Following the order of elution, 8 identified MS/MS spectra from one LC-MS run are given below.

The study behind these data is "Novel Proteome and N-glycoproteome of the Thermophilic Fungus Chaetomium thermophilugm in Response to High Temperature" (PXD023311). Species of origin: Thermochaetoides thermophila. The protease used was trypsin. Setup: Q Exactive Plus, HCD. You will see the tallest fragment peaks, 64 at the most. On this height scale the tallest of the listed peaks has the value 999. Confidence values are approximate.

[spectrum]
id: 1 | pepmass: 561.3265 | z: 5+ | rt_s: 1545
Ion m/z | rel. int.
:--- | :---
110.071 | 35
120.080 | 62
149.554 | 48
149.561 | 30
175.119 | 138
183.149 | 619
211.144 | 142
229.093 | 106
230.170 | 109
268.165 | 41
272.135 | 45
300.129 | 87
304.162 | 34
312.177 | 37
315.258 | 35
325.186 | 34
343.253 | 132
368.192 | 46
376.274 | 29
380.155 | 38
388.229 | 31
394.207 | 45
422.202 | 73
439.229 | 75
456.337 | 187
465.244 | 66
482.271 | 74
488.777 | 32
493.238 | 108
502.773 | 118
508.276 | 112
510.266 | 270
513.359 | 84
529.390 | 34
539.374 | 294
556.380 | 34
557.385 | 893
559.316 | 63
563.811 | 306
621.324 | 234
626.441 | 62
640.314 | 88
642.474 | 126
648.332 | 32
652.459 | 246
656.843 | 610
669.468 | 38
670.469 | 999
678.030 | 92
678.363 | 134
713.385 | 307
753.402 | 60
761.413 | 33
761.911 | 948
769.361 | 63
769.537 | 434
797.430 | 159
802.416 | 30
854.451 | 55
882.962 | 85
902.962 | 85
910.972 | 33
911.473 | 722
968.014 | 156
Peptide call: [+229.1629]-LITIVPIGGNAPLADK[+229.1629]EEAQHR via the M+2 peak (prob. 99%)
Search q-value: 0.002
Peak labels:
imm H: 110.07
y1: 175.12
int PI-CO: 183.15
int PI: 211.14
int GGN: 229.09
tag ion: 230.17
int PIG: 268.17
int GGNA: 300.13
y2: 312.18
a1: 315.26
int PIGG: 325.19
b1: 343.25
int PIGGN: 439.23
b2: 456.34
y11+++: 508.28
int PIGGNA: 510.27
a3: 529.39
b3-H2O: 539.37
b3: 557.39
y7++: 563.81
y8++: 621.32
y5: 640.31
a4: 642.47
y9-NH3++: 648.33
b4-H2O: 652.46
y9++: 656.84
b4: 670.47
y17+++: 678.03
y17+++ iso1: 678.36
y10++: 713.39
y11-NH3++: 753.40
y11++: 761.91
y6: 769.36
b5: 769.54
y12++: 797.43
y13++: 854.45
y14++: 882.96
y15-NH3++: 902.96
y15++: 911.47
y16++: 968.01

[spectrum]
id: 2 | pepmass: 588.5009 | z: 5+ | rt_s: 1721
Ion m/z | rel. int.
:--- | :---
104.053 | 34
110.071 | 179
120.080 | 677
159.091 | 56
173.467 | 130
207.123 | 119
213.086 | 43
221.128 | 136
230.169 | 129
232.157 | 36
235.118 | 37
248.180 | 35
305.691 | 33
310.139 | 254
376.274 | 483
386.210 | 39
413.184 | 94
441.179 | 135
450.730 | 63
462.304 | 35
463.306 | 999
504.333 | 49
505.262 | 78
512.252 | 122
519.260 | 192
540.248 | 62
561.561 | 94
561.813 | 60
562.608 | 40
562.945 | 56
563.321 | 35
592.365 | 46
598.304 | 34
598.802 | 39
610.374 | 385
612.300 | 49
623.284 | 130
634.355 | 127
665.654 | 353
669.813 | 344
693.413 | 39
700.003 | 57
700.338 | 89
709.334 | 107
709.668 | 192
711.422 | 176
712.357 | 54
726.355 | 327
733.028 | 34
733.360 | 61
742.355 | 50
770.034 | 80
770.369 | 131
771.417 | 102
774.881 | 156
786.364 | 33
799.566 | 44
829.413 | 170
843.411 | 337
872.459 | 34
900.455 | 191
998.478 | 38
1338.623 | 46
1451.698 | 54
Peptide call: [+229.1629]-FWAHEHWDLPHPPDMVTFSK[+229.1629] via the M+3 peak (prob. 99%)
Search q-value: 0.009
Peak labels:
imm M: 104.05
imm H: 110.07
imm F: 120.08
imm W: 159.09
int PH-CO: 207.12
int PD: 213.09
tag ion: 230.17
y2++: 232.16
int PH: 235.12
y3++: 305.69
int PPD: 310.14
y1: 376.27
b4++: 386.21
int PPDM: 441.18
b5++: 450.73
y2: 463.31
int WDLP: 512.25
b6++: 519.26
int PPDMV: 540.25
b11+++: 562.61
b11+++ iso1: 562.95
b2: 563.32
y3-H2O: 592.37
y3: 610.37
b7++: 612.30
b3: 634.36
b14+++: 665.65
b8++: 669.81
y4-H2O: 693.41
b15+++: 709.33
b15+++ iso1: 709.67
y4: 711.42
b9++: 726.36
b16+++: 742.36
b4: 771.42
b10++: 774.88
b11++: 843.41
a5: 872.46
b5: 900.46
b8: 1338.62
b9: 1451.70

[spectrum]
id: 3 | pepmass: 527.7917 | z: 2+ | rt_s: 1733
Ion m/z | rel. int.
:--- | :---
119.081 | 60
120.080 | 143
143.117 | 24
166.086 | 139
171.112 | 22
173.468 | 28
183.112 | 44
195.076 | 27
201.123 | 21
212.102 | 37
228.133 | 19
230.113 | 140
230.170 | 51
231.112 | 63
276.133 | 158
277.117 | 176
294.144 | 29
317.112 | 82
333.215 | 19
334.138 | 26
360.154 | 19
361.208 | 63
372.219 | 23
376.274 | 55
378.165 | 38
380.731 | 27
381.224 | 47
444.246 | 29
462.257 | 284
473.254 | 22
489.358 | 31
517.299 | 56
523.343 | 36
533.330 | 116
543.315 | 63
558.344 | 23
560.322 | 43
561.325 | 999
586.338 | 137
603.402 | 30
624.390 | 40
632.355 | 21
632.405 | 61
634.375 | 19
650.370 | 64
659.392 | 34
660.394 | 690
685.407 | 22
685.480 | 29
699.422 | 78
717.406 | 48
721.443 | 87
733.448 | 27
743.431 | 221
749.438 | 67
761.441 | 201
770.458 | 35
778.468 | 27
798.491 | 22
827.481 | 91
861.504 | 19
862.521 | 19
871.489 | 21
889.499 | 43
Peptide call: [+229.1629]-MTVVTQF (prob. 99%)
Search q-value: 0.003
Peak labels:
imm F: 120.08
y1: 166.09
int TV-H2O: 183.11
int TV: 201.12
int TQ-H2O: 212.10
int TQ: 230.11
tag ion: 230.17
y2-H2O: 276.13
y2-NH3: 277.12
y2: 294.14
a1: 333.22
b1: 361.21
y3-NH3: 378.17
b2-H2O: 444.25
b2: 462.26
a3: 533.33
b3-H2O: 543.32
b3: 561.33
b4: 660.39
a5: 733.45
b5-H2O: 743.43
b5: 761.44
a6: 861.50
b6-H2O: 871.49
b6: 889.50

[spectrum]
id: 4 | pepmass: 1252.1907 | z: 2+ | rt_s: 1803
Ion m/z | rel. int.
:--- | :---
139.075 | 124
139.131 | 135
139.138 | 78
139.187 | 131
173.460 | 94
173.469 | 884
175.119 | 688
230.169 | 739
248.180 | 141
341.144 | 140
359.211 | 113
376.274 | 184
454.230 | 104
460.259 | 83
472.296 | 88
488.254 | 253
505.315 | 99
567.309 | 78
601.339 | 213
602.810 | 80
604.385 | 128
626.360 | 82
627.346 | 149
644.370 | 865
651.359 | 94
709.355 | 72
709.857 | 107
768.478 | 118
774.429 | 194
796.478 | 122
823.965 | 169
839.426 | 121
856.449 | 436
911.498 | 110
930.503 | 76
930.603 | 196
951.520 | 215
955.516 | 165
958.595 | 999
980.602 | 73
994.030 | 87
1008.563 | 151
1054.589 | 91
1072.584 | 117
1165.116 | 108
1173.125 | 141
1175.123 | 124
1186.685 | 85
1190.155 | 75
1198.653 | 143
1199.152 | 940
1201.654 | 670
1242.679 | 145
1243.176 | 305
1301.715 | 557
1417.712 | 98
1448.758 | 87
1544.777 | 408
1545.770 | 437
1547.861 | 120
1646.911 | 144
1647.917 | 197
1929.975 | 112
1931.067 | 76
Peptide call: [+229.1629]-EEIK[+229.1629]PMDFVVPDQIIDR via the M+1 peak (prob. 99%)
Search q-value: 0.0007
Peak labels:
y1: 175.12
tag ion: 230.17
int PDQ: 341.14
b1: 359.21
int PDQI: 454.23
a2: 460.26
b2: 488.25
int PDQII: 567.31
b3: 601.34
y5-H2O: 626.36
y5-NH3: 627.35
y5: 644.37
b9++: 774.43
b10++: 823.97
y7-NH3: 839.43
y7: 856.45
a4: 930.60
y14++: 951.52
y8: 955.52
b4: 958.60
b13++: 994.03
y9: 1054.59
y16++: 1072.58
b6: 1186.69
y10: 1201.65
precursor-H2O++: 1242.68
precursor-NH3++: 1243.18
b7: 1301.72
y13: 1544.78
y13 iso1: 1545.77
b9: 1547.86
b10: 1646.91
b10 iso1: 1647.92

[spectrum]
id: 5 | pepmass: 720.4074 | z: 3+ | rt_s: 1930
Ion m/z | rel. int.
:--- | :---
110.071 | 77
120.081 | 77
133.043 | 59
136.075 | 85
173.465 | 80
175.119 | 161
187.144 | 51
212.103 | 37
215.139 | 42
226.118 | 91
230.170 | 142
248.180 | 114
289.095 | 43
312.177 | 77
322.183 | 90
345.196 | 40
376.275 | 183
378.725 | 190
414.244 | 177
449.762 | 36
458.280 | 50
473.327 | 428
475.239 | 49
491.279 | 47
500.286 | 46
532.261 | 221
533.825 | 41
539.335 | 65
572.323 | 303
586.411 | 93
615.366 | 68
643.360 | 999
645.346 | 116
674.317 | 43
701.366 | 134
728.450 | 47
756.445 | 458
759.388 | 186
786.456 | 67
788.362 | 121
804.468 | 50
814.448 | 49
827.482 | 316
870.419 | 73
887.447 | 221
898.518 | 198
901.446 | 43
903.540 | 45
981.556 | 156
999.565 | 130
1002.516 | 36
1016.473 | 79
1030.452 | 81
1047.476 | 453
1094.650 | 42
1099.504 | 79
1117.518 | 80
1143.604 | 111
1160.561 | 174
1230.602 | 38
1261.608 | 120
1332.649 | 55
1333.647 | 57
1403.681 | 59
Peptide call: [+229.1629]-DVDDNLDTIQTLLPK[+229.1629] via the M+1 peak (prob. 99%)
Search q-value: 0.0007
Peak labels:
tag ion: 230.17
b1: 345.20
y1: 376.28
y2: 473.33
y3: 586.41
b4: 674.32
b5: 788.36
b6: 901.45
b7: 1016.47
b8-H2O: 1099.50
b8: 1117.52
b9: 1230.60

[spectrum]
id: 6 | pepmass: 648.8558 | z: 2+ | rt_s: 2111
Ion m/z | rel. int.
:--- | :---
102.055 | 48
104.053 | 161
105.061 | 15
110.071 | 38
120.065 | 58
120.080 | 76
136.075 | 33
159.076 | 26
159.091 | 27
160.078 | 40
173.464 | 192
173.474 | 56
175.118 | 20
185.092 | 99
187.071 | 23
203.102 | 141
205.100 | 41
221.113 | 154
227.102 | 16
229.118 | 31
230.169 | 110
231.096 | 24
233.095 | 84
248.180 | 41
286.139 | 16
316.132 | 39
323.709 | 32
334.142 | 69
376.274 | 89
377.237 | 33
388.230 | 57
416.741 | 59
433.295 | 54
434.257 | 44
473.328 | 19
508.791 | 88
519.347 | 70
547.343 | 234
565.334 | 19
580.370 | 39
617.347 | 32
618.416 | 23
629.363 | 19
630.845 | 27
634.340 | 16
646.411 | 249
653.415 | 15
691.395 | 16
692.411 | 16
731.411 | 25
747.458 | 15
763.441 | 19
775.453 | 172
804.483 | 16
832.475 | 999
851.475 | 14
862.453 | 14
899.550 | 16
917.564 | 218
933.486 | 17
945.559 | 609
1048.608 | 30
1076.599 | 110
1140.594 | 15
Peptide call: [+229.1629]-FGIVEGLMTT (prob. 99%)
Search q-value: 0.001
Peak labels:
y1-H2O: 102.06
imm M: 104.05
y1: 120.07
imm F: 120.08
int EG-CO: 159.08
int EG: 187.07
y2-H2O: 203.10
int MT-CO: 205.10
y2: 221.11
int VE: 229.12
tag ion: 230.17
int MT: 233.10
int VEG: 286.14
y3-H2O: 334.14
b1: 377.24
b2: 434.26
a3: 519.35
b3: 547.34
a4: 618.42
b4: 646.41
a5: 747.46
b5: 775.45
a6: 804.48
b6: 832.48
a7: 917.56
b7: 945.56
a8: 1048.61
b8: 1076.60

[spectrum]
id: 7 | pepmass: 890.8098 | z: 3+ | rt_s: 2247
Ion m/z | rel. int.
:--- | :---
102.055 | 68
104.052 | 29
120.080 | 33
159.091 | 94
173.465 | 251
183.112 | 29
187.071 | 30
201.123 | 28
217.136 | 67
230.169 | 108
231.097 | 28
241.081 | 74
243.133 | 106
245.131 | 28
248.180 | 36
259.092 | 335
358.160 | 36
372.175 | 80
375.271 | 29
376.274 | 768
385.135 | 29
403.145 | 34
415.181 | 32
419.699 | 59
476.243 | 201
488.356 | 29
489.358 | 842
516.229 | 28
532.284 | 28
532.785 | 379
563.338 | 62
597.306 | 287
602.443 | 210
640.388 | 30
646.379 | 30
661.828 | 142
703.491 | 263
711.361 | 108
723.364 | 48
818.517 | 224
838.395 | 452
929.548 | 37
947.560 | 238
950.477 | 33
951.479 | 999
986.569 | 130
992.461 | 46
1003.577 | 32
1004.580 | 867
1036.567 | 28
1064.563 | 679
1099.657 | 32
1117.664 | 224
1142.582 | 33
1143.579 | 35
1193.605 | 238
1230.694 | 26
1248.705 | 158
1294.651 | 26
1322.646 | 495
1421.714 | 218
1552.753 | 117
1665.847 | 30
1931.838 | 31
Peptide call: [+229.1629]-LGYC[+57.0215]DLIEEVMIGEDTLIK[+229.1629] via the M+1 peak (prob. 99%)
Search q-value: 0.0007
Peak labels:
imm E: 102.06
imm M: 104.05
int GE: 187.07
int MI-CO: 217.14
tag ion: 230.17
int EE-CO: 231.10
int EE-H2O: 241.08
int IE: 243.13
int MI: 245.13
int EE: 259.09
int EEV: 358.16
int IEE: 372.18
y1: 376.27
int GEDT: 403.15
int IGED: 415.18
y2: 489.36
b3: 563.34
y3: 602.44
y4: 703.49
b4: 723.36
y5: 818.52
b5: 838.40
y6-H2O: 929.55
y6: 947.56
b6: 951.48
y7-H2O: 986.57
y7: 1004.58
a7: 1036.57
b7: 1064.56
y8-H2O: 1099.66
y8: 1117.66
b8: 1193.61
y9-H2O: 1230.69
y9: 1248.71
a9: 1294.65
b9: 1322.65
b10: 1421.71
b11: 1552.75
b12: 1665.85

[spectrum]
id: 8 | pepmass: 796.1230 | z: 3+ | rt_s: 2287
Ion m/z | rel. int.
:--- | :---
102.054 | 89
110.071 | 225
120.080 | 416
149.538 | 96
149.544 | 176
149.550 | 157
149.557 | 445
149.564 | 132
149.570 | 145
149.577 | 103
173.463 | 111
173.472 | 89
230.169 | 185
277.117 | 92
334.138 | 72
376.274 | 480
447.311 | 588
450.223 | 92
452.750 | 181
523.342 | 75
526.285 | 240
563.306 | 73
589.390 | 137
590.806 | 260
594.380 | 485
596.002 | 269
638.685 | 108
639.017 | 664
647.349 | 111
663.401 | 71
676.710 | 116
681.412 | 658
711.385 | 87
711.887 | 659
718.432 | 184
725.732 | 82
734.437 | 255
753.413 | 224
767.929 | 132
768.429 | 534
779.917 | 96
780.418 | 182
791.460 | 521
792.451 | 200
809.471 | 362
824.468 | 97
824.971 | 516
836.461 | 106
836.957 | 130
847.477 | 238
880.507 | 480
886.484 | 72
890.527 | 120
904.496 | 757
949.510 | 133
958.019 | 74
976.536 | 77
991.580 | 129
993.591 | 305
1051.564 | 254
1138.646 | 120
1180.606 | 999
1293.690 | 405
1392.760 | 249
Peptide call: [+229.1629]-LFVEEGFELVIAQSFAK[+229.1629] via the M+1 peak (prob. 99%)
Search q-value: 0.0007
Peak labels:
imm E: 102.05
imm F: 120.08
tag ion: 230.17
int FE: 277.12
int EGF: 334.14
y1: 376.27
y2: 447.31
b3: 589.39
y3: 594.38
y4-H2O: 663.40
y4: 681.41
b4: 718.43
y5-H2O: 791.46
y5-NH3: 792.45
y5: 809.47
b5: 847.48
y6: 880.51
b6-H2O: 886.48
b6: 904.50
y7: 993.59
b7: 1051.56
b8: 1180.61
b9: 1293.69
b10: 1392.76